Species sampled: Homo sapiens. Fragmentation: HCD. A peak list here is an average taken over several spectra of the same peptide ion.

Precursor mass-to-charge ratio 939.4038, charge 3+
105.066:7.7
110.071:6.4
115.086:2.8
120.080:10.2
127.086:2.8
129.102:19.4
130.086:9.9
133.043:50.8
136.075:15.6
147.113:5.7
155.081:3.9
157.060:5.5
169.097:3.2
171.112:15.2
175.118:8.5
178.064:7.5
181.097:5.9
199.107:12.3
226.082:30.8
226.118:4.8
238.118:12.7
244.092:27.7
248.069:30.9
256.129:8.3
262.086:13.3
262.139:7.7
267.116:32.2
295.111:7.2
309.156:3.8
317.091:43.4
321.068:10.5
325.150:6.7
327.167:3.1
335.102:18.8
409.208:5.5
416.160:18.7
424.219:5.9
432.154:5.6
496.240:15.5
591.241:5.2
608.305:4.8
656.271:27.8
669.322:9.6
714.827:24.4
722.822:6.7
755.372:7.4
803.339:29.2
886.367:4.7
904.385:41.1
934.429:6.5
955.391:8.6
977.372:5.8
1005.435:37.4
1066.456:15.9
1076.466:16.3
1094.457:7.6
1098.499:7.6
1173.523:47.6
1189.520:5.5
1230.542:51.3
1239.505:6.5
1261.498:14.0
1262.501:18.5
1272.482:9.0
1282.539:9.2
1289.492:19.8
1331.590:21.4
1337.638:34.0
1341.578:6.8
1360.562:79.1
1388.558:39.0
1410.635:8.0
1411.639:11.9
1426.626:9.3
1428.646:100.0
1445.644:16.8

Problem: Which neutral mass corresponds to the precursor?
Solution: (m/z − 1.00728) × 3 = 2815.190 Da.

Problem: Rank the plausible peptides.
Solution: MYC(+57.02)C(+57.02)ALRSC(+57.02)SVPTGPATTFC(+57.02)SFDK
Posterior probability: 0.99
Other contenders: none

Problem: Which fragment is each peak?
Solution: 147.113 (y(1)); 262.139 (y(2)); 409.208 (y(3)); 496.240 (y(4)); 656.271 (y(5)); 803.339 (y(6)); 904.385 (y(7)); 1005.435 (y(8)); 1076.466 (y(9)); 1173.523 (y(10)); 1230.542 (y(11)); 1331.590 (y(12)); 1428.646 (y(13)); 714.827 (y(13)++); 295.111 (b(2)); 955.391 (b(7)); 1289.492 (b(10)); 1388.558 (b(11)); 129.102 (y(1)-H2O); 130.086 (y(1)-NH3); 1410.635 (y(13)-H2O); 267.116 (a(2)); 1261.498 (a(10)); 1360.562 (a(11)); 127.086 (internal GP-CO); 155.081 (internal GP); 169.097 (internal PA); 171.112 (internal PT-CO); 181.097 (internal PT-H2O); 199.107 (internal PT); 226.118 (internal GPA); 238.118 (internal PTG-H2O); 248.069 (internal SC(+57.02)); 256.129 (internal PTG); 317.091 (internal SC(+57.02)S-H2O); 321.068 (internal C(+57.02)C(+57.02)); 327.167 (internal TGPA); 335.102 (internal SC(+57.02)S); 424.219 (internal PTGPA); 120.080 (Imm-F); 133.043 (Imm-C(cam)); 136.075 (Imm-Y); 1262.501 (a(10) M+1); 1411.639 (y(13)-H2O M+1)

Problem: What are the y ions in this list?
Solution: y1, y2, y3, y4, y5, y6, y7, y8, y9, y10, y11, y12 and y13.

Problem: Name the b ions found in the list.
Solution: b2, b7, b10 and b11.

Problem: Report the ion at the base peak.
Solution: The peak at m/z 1428.646 belongs to y(13), i.e. the last 13 residues (PTGPATTFCSFDK), charge 1+.

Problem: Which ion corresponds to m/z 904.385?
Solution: mz=904.385; ion=y(7); description=the last 7 residues (TFCSFDK), charge 1+